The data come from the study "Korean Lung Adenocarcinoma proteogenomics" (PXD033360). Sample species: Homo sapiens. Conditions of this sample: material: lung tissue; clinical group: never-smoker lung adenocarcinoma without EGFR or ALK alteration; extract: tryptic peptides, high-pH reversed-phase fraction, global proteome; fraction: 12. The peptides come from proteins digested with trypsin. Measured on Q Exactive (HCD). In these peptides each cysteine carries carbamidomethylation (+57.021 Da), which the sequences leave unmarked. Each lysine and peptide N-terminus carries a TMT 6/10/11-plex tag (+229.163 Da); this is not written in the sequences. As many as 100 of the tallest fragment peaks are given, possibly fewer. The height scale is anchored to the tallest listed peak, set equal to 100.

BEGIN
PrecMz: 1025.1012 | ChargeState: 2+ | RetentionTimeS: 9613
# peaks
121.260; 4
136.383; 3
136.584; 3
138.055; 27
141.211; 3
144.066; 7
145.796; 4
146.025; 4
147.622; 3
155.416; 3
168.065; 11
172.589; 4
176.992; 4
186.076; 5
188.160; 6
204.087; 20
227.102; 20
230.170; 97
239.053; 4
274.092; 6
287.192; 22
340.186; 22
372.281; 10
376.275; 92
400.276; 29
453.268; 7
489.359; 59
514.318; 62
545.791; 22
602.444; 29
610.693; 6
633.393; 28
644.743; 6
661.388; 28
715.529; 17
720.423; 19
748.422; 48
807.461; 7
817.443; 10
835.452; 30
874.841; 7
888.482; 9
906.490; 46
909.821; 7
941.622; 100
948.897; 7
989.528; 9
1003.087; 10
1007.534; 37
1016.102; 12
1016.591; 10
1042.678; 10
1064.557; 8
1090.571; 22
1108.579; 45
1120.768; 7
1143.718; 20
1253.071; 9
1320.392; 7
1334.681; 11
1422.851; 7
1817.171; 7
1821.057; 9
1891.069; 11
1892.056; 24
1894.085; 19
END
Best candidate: GLNFSSATTPELLLK [0.99]
PTMs: only the fixed ones | Calculated mass: 2048.1923 Da | Mass error: -2.2 ppm | Cleavages seen: 13 of 14 | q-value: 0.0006 | Protein: Cytoplasmic dynein 1 heavy chain 1 (DYNC1H1, Q14204) | Position in protein: 2619-2633 | Precursor neutral mass: 2048.188 Da | Cleavage: one end was not made by the enzyme | Order not shown by the fragments: P10-E11
Peak annotations:
ion	m/z
internal-PE	227.102
whole tag	230.170
b1	287.192
internal-PEL	340.186
a2	372.281
y1	376.275
b2	400.276
internal-PELL	453.268
y2	489.359
b3	514.318
y3	602.444
a4	633.393
b4	661.388
y4	715.529
a5	720.423
b5	748.422
a6	807.461
b6-H2O	817.443
b6	835.452
b7-H2O	888.482
b7	906.490
y6	941.622
b8-H2O	989.528
b8	1007.534
parent-H2O++	1016.102
parent-NH3++	1016.591
y7	1042.678
b9-H2O	1090.571
b9	1108.579
y8	1143.718
b11	1334.681